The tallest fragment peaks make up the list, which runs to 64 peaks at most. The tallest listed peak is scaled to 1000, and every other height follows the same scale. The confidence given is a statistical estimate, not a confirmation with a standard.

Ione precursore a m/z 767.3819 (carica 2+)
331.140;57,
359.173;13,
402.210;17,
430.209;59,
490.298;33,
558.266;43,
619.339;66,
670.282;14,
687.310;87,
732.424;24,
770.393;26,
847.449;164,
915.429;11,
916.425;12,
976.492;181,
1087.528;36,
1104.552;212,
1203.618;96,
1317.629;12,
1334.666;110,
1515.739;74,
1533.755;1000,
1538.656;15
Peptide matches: {"AQMVQEDLEK[+86.0368]TR": "high"}
Modified residues: hydroxyisobutyrylation on K10; Chemical formula: C63H108N18O24S; Calculated monoisotopic mass: 1532.7505 Da; Backbone bonds with an ion: 8 of 11; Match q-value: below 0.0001; Protein: Moesin (Msn, P26041); Stretches of unproven order: A1-Q2, K10-R12
Labelled peaks: 331.14 [b3], 359.17 [int QMV], 430.21 [b4], 490.30 [y3], 558.27 [b5], 619.34 [y4], 670.28 [b6-NH3], 687.31 [b6], 732.42 [y5], 847.45 [y6], 915.43 [b8], 916.43 [b8 isotope], 976.49 [y7], 1087.53 [y8-NH3], 1104.55 [y8], 1203.62 [y9], 1317.63 [y10-NH3], 1334.67 [y10], 1533.76 [precursor]

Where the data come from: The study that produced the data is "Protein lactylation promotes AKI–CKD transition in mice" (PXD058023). The origin of the sample is Mus musculus. Recorded for this sample: material: kidney. Digested with trypsin. The mass spectrometer used for acquisition was timsTOF Pro. Fragments with a clear isotope pattern were recalculated as singly charged ions.